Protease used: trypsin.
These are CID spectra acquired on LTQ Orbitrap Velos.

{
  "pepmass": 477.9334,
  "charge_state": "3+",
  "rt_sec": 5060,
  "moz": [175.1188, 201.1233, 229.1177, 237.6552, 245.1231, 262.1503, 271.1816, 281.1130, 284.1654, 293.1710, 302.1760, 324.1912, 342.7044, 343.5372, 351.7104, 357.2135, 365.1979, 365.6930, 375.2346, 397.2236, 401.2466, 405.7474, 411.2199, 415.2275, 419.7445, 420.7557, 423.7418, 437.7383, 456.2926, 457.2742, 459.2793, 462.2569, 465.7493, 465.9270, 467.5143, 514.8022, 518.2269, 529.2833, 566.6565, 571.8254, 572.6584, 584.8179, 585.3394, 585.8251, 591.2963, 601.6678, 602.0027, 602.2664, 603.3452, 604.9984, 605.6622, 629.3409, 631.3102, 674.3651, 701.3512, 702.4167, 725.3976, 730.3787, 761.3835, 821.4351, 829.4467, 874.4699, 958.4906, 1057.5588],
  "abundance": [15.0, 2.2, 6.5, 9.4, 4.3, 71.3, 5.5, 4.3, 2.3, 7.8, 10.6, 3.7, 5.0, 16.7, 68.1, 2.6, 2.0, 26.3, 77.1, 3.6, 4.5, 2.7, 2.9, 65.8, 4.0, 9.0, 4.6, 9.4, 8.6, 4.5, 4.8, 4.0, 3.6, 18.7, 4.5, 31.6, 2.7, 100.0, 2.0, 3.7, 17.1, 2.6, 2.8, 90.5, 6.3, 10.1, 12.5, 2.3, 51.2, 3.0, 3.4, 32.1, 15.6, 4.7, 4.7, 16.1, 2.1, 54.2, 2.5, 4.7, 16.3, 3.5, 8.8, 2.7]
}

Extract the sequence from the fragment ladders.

Precursor at m/z 477.9334 and 3+, hence neutral mass 1430.778 Da.

Beginning at water plus a proton (19.018), read the y ions from the C-terminus:
y1 175.1188: +156.1010 = R
y2 262.1503: +87.0315 = S
y3 375.2346: +113.0843 = L/I
y5 603.3452: +228.1106 = a gap that could be D + L/I, or E + V, or M + P
y6 702.4167: +99.0715 = V
From the end of the y ladder to the whole peptide (MH+): 729.37 = a gap (residues unknown)

b ladder as read from the N-terminus, with a proton (1.007) as the base:
b(n) 518.2269: +517.2196 = a gap (residues unknown)
b(n) 631.3102: +113.0833 = L/I
b(n) 730.3787: +99.0685 = V
b(n) 829.4467: +99.0680 = V
b(n) 958.4906: +129.0439 = E
b(n) 1057.5588: +99.0682 = V
Remainder from the last b ion to MH+ minus water: 356.22 = a gap (residues unknown)

So far the sequence reads [517.2196 Da]LVVEVLSR, with masses in place of the unread parts. Each L may be isoleucine.

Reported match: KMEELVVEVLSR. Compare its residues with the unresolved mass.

Gap 517.2196 -> KMEE (517.221)
The peptide's calculated mass is 1430.780 Da.

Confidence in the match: 0.99
Identified fragments: 529.2833 (b9++), 585.8251 (b10++), 375.2346 (y3), 262.1503 (y2), 351.7104 (y6++), 415.2275 (b7++), 730.3787 (b6), 603.3452 (y5), 629.3409 (b11++), 365.6930 (b6++), 829.4467 (b7), 702.4167 (y6), 631.3102 (b5), 175.1188 (y1), 302.1760 (y5++), 237.6552 (y4++), 958.4906 (b8), 456.2926 (y4-H2O), 293.1710 (y5-H2O++), 229.1177 (internal VE), 342.7044 (y6-H2O++), 457.2742 (y4-NH3), 401.2466 (y7++), 245.1231 (y2-NH3), 585.3394 (y5-H2O), 518.2269 (b4), 1057.5588 (b9), 201.1233 (internal LS)